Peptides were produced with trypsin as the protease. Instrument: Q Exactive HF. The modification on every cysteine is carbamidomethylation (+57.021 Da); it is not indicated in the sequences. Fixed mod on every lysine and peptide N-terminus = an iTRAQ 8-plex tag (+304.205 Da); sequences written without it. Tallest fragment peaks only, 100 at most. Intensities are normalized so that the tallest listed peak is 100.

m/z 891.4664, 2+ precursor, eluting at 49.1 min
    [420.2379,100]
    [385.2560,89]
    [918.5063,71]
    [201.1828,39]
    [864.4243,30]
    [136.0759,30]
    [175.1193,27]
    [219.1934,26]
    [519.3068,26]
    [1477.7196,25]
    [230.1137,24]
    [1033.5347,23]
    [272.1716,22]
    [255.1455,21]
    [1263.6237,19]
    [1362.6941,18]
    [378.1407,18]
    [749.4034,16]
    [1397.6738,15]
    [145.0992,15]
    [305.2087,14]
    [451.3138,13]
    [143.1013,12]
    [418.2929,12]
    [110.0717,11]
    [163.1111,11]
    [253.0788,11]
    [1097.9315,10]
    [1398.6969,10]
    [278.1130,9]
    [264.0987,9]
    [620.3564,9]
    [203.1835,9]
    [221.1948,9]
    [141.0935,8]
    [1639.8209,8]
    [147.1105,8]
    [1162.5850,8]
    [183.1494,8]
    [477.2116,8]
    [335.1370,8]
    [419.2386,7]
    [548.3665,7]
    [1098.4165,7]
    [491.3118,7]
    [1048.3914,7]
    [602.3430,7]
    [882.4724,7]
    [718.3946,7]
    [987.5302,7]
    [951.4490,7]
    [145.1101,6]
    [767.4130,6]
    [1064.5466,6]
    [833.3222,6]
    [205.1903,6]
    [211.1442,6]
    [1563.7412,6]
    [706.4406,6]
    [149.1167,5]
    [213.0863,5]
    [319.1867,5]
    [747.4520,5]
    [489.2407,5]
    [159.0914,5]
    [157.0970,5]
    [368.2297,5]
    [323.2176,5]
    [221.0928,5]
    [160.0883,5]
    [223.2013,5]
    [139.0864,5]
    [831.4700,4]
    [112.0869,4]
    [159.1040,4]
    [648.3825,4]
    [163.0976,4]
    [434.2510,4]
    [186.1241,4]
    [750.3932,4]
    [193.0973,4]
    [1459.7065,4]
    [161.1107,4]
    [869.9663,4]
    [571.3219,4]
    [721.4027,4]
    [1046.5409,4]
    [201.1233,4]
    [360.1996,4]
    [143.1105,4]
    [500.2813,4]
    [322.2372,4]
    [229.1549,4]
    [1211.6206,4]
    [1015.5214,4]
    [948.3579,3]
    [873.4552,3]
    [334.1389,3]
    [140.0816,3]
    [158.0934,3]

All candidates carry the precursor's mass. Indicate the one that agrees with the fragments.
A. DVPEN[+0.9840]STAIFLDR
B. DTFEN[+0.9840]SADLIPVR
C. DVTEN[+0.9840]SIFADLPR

Choice C, DVTEN[+0.9840]SIFADLPR. Ion types: b and y; matched: 5 for A, 3 for B and 21 for C.

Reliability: 99%
Assigned peaks: imm(R-NH3) (112.0869), y1-NH3+ (158.0934), y1+ (175.1193), internal LP-CO (183.1494), internal VT (201.1233), internal LP (211.1442), y2-NH3+ (255.1455), y2+ (272.1716), internal FAD (334.1389), y3-NH3+ (368.2297), y3+ (385.2560), b1+ (420.2379), a2+ (491.3118), y4+ (500.2813), b2+ (519.3068), y5+ (571.3219), b3-H2O+ (602.3430), b3+ (620.3564), y6+ (718.3946), a4+ (721.4027), b4+ (749.4034), y7+ (831.4700), b5+ (864.4243), precursor-H2O++ (882.4724), y8+ (918.5063), b6+ (951.4490), y9-H2O+ (1015.5214), y9+ (1033.5347), b7-H2O+ (1046.5409), b7+ (1064.5466), y10+ (1162.5850), b8+ (1211.6206), y11+ (1263.6237), y12+ (1362.6941), b10+ (1397.6738)